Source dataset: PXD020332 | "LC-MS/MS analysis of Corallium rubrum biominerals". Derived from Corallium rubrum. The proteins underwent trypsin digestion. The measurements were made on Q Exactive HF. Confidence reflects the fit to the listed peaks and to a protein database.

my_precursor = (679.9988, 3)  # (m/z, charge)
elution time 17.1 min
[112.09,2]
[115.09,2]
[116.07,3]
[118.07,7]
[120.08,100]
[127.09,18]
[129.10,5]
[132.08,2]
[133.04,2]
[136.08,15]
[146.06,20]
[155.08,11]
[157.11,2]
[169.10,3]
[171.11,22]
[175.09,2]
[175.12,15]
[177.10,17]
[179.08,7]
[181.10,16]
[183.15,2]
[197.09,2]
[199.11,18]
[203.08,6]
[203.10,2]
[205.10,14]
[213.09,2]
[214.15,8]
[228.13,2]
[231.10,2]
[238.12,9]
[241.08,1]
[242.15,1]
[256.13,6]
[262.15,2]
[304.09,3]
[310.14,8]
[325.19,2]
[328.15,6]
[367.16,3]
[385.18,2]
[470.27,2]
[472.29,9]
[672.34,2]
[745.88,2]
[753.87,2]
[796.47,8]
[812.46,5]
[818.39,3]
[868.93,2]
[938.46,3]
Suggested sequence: FGPTEYC[Carbamidomethyl]NTRP[Oxidation]VQPISR (more likely than not)
Fragment annotation: 112.09: imm. R-NH3, 120.08: imm. F, 127.09: int(GP-CO), 133.04: imm. C(cam), 136.08: imm. Y, 155.08: int(GP), 157.11: y1-H2O, 171.11: int(PT-CO), 175.12: y1, 177.10: a2, 181.10: int(PT-H2O), 199.11: int(PT), 203.10: int(TE-CO), 205.10: b2, 213.09: int(TE-H2O), 228.13: y4-NH3^2, 231.10: int(TE), 238.12: int(GPT-H2O), 256.13: int(GPT), 262.15: y2, 310.14: int(PTE-H2O), 325.19: int(VQP), 328.15: int(PTE), 470.27: int(TRP[Oxidation]V), 472.29: y4, 672.34: y11^2, 753.87: y12^2, 812.46: y7, 818.39: y13^2